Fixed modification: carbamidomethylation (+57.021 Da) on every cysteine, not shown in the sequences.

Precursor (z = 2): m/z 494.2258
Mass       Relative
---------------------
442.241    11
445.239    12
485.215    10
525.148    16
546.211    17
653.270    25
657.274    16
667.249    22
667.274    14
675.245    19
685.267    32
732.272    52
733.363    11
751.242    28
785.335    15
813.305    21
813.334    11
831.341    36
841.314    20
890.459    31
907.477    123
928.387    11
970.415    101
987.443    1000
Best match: RVGEY[Phospho]QR
Posterior probability: 90%
Modified residues: phosphorylation on Y5
Mass error: +3.6 ppm
Intensity explained: 76%
Observed mass: 986.437 Da
Residues whose order the peaks leave open: none
Marked peaks: 442.241 b(4), 445.239 precursor-H3PO4 2+, 485.215 precursor-H2O 2+, 546.211 y(3), 657.274 a(5), 667.249 b(5)-H2O, 675.245 y(4), 685.267 b(5), 732.272 y(5), 785.335 a(6), 813.334 b(6), 831.341 y(6), 987.443 precursor

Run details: Source species: Homo sapiens. The sample: strain: HEK293T; material: cell lysate; extract: TiO2 phosphopeptide enrichment. The enzyme used for digestion was trypsin.